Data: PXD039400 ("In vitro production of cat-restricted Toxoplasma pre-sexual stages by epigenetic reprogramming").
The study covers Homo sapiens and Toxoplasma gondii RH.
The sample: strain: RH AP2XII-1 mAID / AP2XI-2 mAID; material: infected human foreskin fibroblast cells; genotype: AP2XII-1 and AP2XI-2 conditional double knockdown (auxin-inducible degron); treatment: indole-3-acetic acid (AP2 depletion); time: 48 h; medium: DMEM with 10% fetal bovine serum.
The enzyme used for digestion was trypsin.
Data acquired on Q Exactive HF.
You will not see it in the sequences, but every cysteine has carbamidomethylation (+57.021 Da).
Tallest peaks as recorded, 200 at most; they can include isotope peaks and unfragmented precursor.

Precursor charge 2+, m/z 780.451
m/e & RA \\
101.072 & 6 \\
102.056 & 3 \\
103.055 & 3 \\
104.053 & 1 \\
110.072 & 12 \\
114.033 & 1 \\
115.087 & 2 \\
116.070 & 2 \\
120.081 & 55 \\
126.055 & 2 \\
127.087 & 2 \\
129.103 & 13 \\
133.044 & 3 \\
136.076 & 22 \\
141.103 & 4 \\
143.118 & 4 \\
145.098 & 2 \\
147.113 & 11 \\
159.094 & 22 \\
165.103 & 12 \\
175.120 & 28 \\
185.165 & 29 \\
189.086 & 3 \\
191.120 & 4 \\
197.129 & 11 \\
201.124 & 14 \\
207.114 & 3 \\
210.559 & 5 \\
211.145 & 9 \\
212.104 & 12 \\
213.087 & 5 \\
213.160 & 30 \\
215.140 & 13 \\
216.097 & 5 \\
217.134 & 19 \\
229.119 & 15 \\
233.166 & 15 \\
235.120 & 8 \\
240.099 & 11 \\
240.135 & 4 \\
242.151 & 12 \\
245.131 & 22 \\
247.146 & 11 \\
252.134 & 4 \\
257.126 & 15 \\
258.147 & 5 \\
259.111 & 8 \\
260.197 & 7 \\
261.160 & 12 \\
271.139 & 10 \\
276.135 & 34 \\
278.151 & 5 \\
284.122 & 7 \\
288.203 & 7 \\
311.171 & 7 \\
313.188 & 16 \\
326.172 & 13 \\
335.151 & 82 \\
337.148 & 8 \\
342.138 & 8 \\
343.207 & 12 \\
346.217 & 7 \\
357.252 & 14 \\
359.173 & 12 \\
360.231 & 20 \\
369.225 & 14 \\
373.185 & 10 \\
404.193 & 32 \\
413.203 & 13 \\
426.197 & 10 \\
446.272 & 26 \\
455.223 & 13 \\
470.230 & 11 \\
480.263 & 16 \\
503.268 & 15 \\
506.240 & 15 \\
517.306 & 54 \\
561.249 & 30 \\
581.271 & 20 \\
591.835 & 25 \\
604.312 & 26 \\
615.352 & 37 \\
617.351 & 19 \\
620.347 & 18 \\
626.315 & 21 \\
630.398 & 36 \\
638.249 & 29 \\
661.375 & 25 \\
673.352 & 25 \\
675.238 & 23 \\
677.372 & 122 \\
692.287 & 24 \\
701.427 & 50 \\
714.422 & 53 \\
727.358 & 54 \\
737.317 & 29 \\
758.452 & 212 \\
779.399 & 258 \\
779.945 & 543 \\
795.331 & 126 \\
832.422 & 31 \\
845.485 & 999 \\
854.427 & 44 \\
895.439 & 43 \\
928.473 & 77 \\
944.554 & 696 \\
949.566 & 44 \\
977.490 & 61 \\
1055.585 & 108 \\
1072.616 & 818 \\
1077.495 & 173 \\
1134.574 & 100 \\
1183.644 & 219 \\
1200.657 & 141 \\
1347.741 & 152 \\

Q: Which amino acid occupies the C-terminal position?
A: R (arginine).

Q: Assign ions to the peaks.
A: 175.120 y1 +R | 446.272 y4 +SLA | 517.306 y5 +A | 630.398 y6 +L | 701.427 y7 +A | 758.452 y8 +G | 845.485 y9 +S | 944.554 y10 +V | 1072.616 y11 +Q | 1200.657 y12 +Q | 1347.741 y13 +F | 213.160 b2 +VL | 360.231 b3 +F | 1055.585 y11-17 | 591.835 y12-18^2 | 1183.644 b12-18 | 185.165 a2 | 201.124 internal SL | 216.097 internal SGA | 233.166 internal LF-28 | 242.151 internal GAL | 257.126 internal QQ | 261.160 internal LF | 276.135 internal FQ | 313.188 internal GALA | 404.193 internal FQQ | 101.072 imm(Q) | 120.081 imm(F)

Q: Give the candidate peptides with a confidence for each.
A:
  VLFQQVSGALASLAR [near certain]

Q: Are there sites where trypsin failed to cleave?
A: There are none.

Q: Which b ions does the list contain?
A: b2 and b3.